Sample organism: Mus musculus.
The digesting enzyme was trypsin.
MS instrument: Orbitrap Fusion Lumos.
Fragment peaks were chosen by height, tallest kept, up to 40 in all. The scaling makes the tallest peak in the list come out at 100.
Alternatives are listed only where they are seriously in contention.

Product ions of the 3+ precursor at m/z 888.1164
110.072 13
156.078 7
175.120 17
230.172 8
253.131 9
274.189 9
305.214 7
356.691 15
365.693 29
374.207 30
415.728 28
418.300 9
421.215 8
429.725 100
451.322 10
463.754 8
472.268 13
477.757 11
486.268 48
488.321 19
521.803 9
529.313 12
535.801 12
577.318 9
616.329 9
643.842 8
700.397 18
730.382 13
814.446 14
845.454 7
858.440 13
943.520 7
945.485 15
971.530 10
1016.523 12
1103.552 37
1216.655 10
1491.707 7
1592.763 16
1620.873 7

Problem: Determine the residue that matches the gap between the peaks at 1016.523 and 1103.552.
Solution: The gap is 87.029, which matches serine (S), residue mass 87.032.

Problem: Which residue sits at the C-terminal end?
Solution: R, that is, arginine.

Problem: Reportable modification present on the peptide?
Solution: Yes, the peptide is modified: a TMTpro tag on the N-terminus and carbamidomethylation on C10.

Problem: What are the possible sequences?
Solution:
  [TMTpro]-SHSNQLVTDC[Carbamidomethyl]ISAMNPDTVLR - very high, 99%

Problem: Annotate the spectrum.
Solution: [(110.072, "imm. H"), (175.120, "y1"), (305.214, "intact tag"), (356.691, "b4-H2O^2+"), (365.693, "b4^2+"), (421.215, "b5-NH3^2+"), (429.725, "b5^2+"), (477.757, "b6-NH3^2+"), (486.268, "b6^2+"), (488.321, "y4"), (529.313, "b2"), (535.801, "b7^2+"), (577.318, "b8-H2O^2+"), (616.329, "b3"), (643.842, "b9^2+"), (700.397, "y6"), (730.382, "b4"), (814.446, "y7"), (858.440, "b5"), (945.485, "y8"), (971.530, "b6"), (1016.523, "y9"), (1103.552, "y10"), (1216.655, "y11"), (1491.707, "y13"), (1592.763, "y14")]